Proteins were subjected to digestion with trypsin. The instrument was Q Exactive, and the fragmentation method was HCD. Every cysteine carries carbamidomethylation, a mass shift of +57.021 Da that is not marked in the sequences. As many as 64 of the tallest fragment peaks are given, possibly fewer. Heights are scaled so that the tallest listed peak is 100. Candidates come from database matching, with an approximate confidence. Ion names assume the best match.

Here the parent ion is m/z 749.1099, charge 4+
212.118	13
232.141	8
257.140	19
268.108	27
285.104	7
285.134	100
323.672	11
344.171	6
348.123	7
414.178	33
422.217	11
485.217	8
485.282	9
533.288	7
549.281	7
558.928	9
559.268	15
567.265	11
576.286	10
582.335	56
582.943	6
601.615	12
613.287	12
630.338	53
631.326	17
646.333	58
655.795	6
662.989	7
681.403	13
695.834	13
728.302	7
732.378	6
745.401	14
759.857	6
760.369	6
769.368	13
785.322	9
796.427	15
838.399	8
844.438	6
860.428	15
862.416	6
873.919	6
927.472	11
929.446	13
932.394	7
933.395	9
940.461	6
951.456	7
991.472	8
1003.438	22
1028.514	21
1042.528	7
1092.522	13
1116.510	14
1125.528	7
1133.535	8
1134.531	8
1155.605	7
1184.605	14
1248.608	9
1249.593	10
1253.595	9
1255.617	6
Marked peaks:
y2+ +GR: 232.141
y5+ +AM(+15.99)V: 549.281
y6+ +P: 646.333
y6++: 323.672
y7+ +V: 745.401
y8+ +D: 860.428
y9+ +M: 991.472
y10+ +T: 1092.522
y12+ +GV: 1248.608
b2+ +FH: 285.134
b3+ +E: 414.178
b4+ +A: 485.217
b6+ +QD: 728.302
b7+ +G: 785.322
b8+ +F: 932.394
b9+ +A: 1003.438
b10+ +I: 1116.510
b12++ +HG: 655.795
b14++ +IN: 769.368
b15+++ +H: 558.928
b17+++ +AG: 601.615
b18++ +V: 951.456
y5-CH4SO+: 485.282
y6-CH4SO+: 582.335
y7-CH4SO+: 681.403
y8-CH4SO+: 796.427
y9-CH4SO+: 927.472
y10-CH4SO+: 1028.514
y12-CH4SO+: 1184.605
y17-NH3++: 862.416
b14-H2O++: 760.369
b24-H2O++: 1249.593
a2+: 257.140
int. TMD: 348.123
int. HGIN: 422.217
b15+++ isotope: 559.268
b8+ isotope: 933.395
Best match: FHEAQDGFAIHGINHAGVTMDVPAM(+15.99)VGR
Estimated probability: 99%
Alternative assignments: nothing close
Mods: oxidation on M25; Elemental formula: C130H197N39O39S2; Calculated mass: 2992.4072 Da; Error: +1.1 ppm; Bond coverage: 20 of 27